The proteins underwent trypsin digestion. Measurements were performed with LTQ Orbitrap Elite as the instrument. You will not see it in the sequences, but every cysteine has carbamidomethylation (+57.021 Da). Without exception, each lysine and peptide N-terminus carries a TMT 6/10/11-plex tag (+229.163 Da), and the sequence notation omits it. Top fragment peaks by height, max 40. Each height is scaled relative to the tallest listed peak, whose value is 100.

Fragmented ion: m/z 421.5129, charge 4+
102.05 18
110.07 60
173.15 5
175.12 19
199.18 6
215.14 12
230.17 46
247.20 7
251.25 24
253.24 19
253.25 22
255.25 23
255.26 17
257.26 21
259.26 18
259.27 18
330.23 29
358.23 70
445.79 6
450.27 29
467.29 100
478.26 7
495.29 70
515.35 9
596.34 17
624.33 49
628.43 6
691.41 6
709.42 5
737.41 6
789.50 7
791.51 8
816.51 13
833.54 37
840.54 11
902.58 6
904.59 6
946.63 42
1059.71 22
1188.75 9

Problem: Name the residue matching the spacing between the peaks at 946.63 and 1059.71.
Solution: The gap amounts to 113.08; the matching residue is leucine or isoleucine (L/I) at residue mass 113.08.

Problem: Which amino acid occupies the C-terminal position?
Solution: Arginine, symbol R.

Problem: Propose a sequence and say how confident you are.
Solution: QHEIISTLKR (prob. 0.99)

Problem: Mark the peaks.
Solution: y1 = 175.12, y5 = 833.54, y6 = 946.63, y7 = 1059.71, y8 = 1188.75, b1 = 358.23, b2 = 495.29, b3 = 624.33, b4 = 737.41, y2-NH3 = 515.35, y3-NH3 = 628.43, y5-NH3 = 816.51, b2-NH3 = 478.26, a1 = 330.23, a2 = 467.29, a3 = 596.34, a4 = 709.42, internal TL = 215.14, E immonium = 102.05, H immonium = 110.07, intact tag = 230.17

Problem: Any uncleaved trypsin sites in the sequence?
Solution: Missed cleavage count: 1; located after K9.

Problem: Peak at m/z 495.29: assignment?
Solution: m/z 495.29 is identified as b2, representing the first 2 residues (QH), charge 1+.

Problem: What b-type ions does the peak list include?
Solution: b1, b2, b3 and b4.